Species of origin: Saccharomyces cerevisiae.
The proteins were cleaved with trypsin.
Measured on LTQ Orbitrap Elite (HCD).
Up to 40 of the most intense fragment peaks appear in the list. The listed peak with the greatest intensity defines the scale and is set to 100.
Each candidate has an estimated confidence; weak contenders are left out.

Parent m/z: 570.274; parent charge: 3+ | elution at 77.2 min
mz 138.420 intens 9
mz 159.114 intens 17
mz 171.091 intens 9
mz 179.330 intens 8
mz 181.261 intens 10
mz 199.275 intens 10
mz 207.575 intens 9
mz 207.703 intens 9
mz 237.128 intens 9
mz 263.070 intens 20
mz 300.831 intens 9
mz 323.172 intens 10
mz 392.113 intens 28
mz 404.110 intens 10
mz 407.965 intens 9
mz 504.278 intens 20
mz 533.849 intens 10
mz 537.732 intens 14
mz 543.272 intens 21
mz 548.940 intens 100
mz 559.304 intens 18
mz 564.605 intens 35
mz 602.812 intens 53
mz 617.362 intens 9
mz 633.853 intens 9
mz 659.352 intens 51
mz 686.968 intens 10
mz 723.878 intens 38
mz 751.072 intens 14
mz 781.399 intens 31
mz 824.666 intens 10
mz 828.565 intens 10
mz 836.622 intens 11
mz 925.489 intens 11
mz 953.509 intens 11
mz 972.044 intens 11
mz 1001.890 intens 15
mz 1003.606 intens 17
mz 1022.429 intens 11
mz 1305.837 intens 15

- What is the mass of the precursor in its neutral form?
  With 1.00728 as the proton mass, (m/z − 1.00728) × 3 = 1707.800 Da.

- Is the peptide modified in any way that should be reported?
  Yes, the peptide carries oxidation on M1.

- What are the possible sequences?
  * M[Oxidation]DELSEQDKLTVER 99%

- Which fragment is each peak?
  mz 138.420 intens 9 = unassigned
mz 159.114 intens 17 = unassigned
mz 171.091 intens 9 = unassigned
mz 179.330 intens 8 = unassigned
mz 181.261 intens 10 = unassigned
mz 199.275 intens 10 = unassigned
mz 207.575 intens 9 = unassigned
mz 207.703 intens 9 = unassigned
mz 237.128 intens 9 = unassigned
mz 263.070 intens 20 = b2
mz 300.831 intens 9 = unassigned
mz 323.172 intens 10 = unassigned
mz 392.113 intens 28 = b3
mz 404.110 intens 10 = unassigned
mz 407.965 intens 9 = unassigned
mz 504.278 intens 20 = y4
mz 533.849 intens 10 = unassigned
mz 537.732 intens 14 = unassigned
mz 543.272 intens 21 = unassigned
mz 548.940 intens 100 = prec-CH4SO^3
mz 559.304 intens 18 = y9^2
mz 564.605 intens 35 = prec-NH3^3
mz 602.812 intens 53 = y10^2
mz 617.362 intens 9 = y5
mz 633.853 intens 9 = unassigned
mz 659.352 intens 51 = y11^2
mz 686.968 intens 10 = unassigned
mz 723.878 intens 38 = y12^2
mz 751.072 intens 14 = unassigned
mz 781.399 intens 31 = unassigned
mz 824.666 intens 10 = unassigned
mz 828.565 intens 10 = unassigned
mz 836.622 intens 11 = unassigned
mz 925.489 intens 11 = unassigned
mz 953.509 intens 11 = unassigned
mz 972.044 intens 11 = unassigned
mz 1001.890 intens 15 = unassigned
mz 1003.606 intens 17 = unassigned
mz 1022.429 intens 11 = unassigned
mz 1305.837 intens 15 = unassigned

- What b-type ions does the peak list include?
  b2 and b3.

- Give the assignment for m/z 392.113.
  At m/z 392.113: b3, corresponding to the first 3 residues (MDE), charge 1+.